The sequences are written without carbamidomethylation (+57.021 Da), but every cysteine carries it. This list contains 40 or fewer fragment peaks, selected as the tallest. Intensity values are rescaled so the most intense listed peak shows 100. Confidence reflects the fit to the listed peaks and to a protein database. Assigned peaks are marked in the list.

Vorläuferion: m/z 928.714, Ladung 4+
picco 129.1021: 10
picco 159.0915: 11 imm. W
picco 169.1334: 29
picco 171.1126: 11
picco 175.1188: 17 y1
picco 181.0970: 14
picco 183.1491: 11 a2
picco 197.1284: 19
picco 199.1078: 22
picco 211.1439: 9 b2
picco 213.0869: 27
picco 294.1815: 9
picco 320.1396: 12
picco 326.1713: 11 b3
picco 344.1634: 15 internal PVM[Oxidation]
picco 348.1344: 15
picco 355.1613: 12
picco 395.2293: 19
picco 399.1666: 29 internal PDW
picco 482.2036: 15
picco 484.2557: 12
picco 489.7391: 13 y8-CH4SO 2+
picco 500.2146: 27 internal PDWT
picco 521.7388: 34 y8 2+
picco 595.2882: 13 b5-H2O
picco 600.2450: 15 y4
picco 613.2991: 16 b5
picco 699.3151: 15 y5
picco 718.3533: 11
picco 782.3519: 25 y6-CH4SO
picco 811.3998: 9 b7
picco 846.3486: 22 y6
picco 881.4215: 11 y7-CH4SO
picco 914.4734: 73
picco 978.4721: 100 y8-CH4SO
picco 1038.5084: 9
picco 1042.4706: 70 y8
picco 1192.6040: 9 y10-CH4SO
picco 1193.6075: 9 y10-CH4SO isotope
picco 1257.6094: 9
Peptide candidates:
1) IPDWTPTSEQLRNEKWYPTITIPVM[Oxidation]VYM[Oxidation]DR | very likely, 90%
Modified residues: oxidation on M25 and oxidation on M28; Formula: C168H255N41O50S2; Theoretical neutral mass: 3710.8113 Da; Bonds covered: 9 of 29; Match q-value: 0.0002; Protein: Lipoprotein (CTM58_08320, A0A2M8TVT2); Location: 250-279; Observed mass: 3710.827 Da; Order not shown by the fragments: I1-P2, W4-T5, P6-T7, S8-I22, P23-V24, Y27-D29

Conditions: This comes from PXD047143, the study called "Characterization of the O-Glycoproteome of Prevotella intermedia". The specimen is from Prevotella intermedia ATCC 25611 = DSM 20706. For digestion, trypsin was used. Measurements were performed with Orbitrap Fusion Lumos as the instrument.